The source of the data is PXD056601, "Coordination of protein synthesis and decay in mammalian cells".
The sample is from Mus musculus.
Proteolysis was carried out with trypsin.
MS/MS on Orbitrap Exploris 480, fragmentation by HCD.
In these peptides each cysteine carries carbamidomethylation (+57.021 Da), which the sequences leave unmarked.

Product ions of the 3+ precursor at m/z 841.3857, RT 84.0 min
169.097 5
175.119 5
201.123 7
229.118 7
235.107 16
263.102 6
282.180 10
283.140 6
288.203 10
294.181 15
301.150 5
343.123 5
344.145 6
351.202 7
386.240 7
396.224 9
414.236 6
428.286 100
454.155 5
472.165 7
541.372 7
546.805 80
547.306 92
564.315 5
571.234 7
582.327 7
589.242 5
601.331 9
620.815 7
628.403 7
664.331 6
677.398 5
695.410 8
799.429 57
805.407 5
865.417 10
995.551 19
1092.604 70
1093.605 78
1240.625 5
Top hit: DFECQLSLSDSPPHCRPVYSK (prob. 0.60)
Measured neutral mass: 2521.135 Da
Peak assignments: {"235.107": "a2", "263.102": "b2", "620.815": "y10^2+", "664.331": "y11^2+", "865.417": "y15^2+", "1240.625": "y10"}
Another precursor seems to contribute: VEDSGTPPVPTPSEIR/2 at m/z 840.92, with y1 175.119, b2 229.118, y2 288.203, b3 344.145, b6 589.242, y5 601.331, y7 799.429, y9 995.551, y10 1092.604